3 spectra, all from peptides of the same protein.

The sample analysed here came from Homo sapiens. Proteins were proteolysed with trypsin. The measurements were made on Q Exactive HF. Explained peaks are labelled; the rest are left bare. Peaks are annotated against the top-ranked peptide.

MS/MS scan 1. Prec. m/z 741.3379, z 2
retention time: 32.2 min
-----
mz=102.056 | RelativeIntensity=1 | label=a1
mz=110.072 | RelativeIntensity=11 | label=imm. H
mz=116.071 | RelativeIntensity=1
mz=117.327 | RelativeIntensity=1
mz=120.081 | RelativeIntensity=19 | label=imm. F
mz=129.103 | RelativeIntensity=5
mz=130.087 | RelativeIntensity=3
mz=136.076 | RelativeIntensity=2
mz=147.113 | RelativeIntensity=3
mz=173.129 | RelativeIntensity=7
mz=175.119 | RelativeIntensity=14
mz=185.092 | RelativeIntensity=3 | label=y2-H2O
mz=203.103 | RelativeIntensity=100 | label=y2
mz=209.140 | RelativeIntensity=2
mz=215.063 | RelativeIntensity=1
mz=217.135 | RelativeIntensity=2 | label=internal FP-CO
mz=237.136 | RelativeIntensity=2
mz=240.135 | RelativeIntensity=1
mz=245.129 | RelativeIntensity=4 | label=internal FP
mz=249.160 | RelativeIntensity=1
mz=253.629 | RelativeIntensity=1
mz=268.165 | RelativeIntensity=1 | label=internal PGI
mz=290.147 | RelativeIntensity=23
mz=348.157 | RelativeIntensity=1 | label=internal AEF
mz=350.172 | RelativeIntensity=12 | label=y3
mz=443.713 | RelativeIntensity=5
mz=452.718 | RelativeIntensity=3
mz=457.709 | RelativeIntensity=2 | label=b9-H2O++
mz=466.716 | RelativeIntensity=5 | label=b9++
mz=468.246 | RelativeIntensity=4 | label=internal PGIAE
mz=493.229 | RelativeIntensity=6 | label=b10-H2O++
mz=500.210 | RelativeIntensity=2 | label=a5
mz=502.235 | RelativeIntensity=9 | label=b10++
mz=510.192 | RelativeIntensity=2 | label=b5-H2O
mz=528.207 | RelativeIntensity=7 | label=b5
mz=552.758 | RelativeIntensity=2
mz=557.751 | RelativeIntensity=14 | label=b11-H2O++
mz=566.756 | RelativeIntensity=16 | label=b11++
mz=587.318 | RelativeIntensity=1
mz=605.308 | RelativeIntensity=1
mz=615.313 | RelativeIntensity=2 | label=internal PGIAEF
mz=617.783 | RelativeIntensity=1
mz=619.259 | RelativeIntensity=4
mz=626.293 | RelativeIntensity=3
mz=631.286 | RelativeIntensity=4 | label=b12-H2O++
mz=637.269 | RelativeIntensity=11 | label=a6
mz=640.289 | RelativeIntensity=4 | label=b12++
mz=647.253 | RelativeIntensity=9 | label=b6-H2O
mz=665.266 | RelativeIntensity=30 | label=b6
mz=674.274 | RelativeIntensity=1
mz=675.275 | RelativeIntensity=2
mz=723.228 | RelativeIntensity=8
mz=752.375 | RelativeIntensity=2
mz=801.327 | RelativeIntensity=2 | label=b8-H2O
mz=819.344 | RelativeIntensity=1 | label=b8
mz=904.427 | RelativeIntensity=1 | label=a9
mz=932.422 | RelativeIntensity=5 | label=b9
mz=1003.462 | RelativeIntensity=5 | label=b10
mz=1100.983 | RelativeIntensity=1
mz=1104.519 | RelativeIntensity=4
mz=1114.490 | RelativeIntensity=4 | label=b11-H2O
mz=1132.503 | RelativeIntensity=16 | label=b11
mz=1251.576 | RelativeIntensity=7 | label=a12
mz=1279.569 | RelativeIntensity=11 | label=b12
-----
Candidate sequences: {"ESSSHHPGIAEFPS": 0.99}

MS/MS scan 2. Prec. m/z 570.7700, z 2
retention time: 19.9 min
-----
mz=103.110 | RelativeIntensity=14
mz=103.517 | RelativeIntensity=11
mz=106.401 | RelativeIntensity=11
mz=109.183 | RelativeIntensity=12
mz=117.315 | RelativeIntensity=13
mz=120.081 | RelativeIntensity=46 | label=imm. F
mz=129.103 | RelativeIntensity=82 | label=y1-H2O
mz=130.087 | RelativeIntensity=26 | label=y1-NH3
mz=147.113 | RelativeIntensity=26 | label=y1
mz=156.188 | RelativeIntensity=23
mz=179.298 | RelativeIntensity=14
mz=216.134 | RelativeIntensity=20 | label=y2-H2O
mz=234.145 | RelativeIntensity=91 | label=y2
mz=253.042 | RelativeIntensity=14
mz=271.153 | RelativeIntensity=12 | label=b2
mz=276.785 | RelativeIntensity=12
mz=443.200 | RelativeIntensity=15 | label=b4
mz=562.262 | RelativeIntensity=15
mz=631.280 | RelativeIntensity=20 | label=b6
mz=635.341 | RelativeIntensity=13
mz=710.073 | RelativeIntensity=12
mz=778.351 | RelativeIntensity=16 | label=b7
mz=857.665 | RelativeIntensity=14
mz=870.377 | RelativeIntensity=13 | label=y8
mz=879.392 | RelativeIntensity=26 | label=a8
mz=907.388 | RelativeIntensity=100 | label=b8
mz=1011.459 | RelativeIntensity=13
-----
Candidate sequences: {"NRGDSTFESK": 0.99}

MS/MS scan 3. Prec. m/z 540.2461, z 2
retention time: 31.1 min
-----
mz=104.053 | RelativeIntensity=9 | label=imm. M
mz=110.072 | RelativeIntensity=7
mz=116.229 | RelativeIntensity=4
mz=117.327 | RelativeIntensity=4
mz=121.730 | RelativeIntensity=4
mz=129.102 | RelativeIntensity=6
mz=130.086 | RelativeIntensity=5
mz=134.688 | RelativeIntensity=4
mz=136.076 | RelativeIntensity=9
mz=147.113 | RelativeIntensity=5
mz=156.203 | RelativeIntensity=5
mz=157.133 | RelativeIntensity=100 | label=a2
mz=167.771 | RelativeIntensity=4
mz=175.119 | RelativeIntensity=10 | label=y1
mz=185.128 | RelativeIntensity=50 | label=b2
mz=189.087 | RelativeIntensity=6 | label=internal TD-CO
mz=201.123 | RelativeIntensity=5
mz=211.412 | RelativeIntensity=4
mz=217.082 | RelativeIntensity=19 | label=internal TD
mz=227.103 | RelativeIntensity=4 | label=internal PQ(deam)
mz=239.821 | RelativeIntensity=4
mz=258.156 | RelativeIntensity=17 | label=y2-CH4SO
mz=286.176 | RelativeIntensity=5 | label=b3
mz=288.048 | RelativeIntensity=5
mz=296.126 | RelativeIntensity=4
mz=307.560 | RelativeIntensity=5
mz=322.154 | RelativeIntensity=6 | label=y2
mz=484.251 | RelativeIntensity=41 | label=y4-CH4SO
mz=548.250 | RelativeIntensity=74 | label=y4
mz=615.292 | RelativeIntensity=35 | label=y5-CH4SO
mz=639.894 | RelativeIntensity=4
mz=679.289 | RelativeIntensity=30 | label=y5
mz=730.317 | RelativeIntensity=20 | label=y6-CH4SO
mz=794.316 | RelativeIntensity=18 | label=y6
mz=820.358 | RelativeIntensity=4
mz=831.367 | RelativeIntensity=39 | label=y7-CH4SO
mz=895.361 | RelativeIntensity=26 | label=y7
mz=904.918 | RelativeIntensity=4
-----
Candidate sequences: {"ALTDMPQ(deam)M(ox)R": 0.98}

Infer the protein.
Fibrinogen alpha chain (FGA, P02671).

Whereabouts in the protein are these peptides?
ALTDMPQMR (250-258), ESSSHHPGIAEFPS (559-572), NRGDSTFESK (590-599).

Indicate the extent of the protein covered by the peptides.
The peptides include 33 of the 866 residues of the protein (4%).